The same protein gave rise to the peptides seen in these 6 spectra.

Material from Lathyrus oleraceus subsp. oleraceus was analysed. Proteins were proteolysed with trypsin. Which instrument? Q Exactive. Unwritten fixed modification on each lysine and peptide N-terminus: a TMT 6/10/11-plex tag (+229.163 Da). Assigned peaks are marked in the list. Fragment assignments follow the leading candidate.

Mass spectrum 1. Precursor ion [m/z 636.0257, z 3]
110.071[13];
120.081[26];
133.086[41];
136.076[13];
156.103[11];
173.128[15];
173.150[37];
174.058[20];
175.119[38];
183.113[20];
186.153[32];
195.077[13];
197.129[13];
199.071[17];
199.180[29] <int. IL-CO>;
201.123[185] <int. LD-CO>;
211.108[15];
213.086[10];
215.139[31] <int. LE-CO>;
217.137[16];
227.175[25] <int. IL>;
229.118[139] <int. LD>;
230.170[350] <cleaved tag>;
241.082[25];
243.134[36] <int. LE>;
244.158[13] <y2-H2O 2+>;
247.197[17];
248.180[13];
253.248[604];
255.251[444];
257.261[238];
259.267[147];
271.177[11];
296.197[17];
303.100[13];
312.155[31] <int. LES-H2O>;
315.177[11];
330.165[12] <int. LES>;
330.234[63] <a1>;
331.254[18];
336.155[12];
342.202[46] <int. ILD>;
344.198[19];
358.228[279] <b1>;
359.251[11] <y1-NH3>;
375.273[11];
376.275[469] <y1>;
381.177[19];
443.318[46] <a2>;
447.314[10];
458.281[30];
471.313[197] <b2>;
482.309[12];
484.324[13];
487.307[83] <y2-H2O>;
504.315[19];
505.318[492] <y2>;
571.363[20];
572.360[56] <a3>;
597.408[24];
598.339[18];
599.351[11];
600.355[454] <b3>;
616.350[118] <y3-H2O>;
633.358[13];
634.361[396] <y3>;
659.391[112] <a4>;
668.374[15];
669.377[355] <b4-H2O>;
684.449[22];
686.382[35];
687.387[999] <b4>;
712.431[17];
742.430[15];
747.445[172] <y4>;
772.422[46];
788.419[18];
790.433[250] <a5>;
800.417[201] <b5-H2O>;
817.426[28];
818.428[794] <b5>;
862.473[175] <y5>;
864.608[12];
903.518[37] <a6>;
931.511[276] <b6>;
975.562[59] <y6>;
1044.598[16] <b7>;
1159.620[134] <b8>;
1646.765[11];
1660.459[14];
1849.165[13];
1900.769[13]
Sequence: QLESMILDLEEK
Certainty: 99%

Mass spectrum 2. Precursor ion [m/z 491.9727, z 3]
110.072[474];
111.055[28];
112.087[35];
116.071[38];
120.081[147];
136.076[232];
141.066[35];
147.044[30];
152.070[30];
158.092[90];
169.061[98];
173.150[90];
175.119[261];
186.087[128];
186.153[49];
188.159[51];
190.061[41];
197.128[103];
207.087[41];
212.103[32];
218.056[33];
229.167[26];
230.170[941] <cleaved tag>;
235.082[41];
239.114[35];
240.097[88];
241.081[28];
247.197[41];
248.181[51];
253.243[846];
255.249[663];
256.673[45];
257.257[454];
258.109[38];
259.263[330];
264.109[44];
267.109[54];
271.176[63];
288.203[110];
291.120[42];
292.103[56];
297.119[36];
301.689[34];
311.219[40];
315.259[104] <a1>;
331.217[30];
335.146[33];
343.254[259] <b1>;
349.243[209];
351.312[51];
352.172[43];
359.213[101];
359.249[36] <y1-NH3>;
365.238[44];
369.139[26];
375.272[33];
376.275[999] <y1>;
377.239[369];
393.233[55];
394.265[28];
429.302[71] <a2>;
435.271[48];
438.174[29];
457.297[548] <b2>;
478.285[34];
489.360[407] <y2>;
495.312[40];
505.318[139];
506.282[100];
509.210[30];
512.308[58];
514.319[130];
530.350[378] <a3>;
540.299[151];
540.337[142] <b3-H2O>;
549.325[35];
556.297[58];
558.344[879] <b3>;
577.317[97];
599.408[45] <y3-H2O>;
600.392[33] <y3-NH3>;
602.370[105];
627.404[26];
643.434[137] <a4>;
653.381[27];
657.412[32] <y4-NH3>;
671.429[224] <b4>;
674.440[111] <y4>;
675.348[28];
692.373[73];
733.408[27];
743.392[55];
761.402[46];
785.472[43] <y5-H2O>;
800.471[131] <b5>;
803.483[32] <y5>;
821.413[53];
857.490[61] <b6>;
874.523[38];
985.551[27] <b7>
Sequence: LNTLEGQIK
Certainty: 99%

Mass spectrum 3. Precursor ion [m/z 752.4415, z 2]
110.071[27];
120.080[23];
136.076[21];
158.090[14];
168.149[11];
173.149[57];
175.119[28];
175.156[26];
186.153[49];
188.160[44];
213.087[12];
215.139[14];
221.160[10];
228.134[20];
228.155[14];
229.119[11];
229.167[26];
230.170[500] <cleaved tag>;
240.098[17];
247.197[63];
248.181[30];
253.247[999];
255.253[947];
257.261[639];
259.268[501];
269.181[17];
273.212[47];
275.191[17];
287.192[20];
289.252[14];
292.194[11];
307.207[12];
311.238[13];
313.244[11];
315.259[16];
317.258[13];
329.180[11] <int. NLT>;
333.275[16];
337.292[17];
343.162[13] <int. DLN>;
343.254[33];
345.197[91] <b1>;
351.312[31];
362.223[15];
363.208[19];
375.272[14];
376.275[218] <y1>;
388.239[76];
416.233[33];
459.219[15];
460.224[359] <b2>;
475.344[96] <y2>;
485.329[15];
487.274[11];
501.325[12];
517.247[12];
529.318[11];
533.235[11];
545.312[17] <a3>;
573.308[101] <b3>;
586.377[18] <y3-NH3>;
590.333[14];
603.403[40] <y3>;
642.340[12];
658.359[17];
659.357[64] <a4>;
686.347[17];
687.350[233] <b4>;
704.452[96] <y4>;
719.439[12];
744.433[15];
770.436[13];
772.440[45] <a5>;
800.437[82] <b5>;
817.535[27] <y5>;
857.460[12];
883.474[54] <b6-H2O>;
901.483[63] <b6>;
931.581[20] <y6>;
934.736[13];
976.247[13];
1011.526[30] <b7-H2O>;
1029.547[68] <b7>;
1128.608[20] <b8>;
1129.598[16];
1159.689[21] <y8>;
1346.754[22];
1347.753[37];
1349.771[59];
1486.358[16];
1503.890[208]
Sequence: DDLNLTQVK
Certainty: 99%

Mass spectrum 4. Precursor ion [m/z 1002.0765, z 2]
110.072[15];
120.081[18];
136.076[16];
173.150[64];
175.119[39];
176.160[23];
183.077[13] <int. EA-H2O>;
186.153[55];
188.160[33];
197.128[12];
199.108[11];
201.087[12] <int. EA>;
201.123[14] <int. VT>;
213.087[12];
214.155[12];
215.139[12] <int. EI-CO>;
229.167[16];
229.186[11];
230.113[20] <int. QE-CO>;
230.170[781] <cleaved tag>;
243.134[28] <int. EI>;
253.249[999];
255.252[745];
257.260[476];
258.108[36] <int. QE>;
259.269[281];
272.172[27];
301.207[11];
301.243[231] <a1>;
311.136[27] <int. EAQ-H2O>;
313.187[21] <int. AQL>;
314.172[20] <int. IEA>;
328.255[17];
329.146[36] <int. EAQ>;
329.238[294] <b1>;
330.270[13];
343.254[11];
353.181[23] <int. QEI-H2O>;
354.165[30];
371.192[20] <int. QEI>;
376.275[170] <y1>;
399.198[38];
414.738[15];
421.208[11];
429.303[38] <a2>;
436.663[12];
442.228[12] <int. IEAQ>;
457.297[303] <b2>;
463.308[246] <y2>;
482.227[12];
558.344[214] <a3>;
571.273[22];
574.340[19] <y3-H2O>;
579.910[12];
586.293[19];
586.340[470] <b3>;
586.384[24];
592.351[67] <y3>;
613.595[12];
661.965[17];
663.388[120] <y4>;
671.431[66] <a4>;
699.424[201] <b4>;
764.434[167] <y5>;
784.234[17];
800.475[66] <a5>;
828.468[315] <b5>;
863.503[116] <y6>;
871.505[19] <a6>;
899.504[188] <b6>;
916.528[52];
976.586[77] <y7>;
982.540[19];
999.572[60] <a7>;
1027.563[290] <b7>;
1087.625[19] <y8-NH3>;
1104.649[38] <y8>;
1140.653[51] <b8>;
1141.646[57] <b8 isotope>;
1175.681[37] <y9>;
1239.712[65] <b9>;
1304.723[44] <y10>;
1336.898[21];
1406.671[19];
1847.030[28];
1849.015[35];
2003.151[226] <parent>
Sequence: VQEIEAQLVTAESK
Certainty: 99%

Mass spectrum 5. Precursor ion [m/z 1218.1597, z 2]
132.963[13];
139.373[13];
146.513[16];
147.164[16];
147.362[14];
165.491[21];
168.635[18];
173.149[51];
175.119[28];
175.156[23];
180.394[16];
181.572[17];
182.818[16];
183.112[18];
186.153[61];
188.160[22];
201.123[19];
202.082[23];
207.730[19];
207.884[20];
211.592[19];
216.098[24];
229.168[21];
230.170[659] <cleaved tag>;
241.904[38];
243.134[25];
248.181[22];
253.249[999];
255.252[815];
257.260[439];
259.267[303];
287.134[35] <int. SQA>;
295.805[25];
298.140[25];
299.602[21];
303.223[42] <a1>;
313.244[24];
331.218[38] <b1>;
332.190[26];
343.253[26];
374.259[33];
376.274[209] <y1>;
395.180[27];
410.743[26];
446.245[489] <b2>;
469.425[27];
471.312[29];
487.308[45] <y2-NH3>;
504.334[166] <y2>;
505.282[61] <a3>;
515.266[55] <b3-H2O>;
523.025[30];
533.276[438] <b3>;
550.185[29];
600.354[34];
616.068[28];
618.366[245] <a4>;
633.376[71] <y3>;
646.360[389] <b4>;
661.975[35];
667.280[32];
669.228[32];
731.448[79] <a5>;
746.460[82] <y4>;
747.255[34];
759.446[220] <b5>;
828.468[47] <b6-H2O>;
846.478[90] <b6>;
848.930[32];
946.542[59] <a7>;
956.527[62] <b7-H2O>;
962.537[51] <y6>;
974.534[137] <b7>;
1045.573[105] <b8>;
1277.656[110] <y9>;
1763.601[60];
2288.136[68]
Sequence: TDSLLSQALSNNSELEQK
Certainty: 99%

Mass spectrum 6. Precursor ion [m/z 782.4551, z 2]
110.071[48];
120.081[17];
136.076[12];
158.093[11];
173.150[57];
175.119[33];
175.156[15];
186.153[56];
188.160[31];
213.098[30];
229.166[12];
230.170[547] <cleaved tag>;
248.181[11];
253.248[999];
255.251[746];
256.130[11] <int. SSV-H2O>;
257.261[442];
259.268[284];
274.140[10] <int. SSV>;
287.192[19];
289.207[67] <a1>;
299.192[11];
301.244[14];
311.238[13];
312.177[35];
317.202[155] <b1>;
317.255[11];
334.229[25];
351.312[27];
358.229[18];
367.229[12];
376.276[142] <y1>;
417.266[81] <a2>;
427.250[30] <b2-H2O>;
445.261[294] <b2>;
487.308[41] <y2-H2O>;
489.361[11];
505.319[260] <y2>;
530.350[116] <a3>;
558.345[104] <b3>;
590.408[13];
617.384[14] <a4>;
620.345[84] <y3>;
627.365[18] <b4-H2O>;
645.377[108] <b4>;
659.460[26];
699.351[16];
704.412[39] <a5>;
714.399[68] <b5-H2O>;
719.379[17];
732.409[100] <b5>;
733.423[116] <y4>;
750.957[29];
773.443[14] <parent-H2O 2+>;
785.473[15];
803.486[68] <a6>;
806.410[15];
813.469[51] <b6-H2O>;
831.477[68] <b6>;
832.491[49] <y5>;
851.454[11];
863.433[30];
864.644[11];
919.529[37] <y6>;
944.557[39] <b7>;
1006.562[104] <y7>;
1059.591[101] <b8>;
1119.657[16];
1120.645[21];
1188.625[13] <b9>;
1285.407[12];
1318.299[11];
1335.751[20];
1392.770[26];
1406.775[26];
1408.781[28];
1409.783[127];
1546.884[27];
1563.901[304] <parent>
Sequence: SQISSVIDEK
Certainty: 99%

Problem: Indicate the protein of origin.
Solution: Uncharacterized protein (KIW84_074098, A0A9D4VSV0, Pisum sativum).

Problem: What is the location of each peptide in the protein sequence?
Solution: TDSLLSQALSNNSELEQK (432-449), DDLNLTQVK (735-743), LNTLEGQIK (972-980), SQISSVIDEK (1093-1102), QLESMILDLEEK (1115-1126), VQEIEAQLVTAESK (1158-1171).

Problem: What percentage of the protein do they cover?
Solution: The peptides cover 72 of the 1360 residues, i.e. 5%.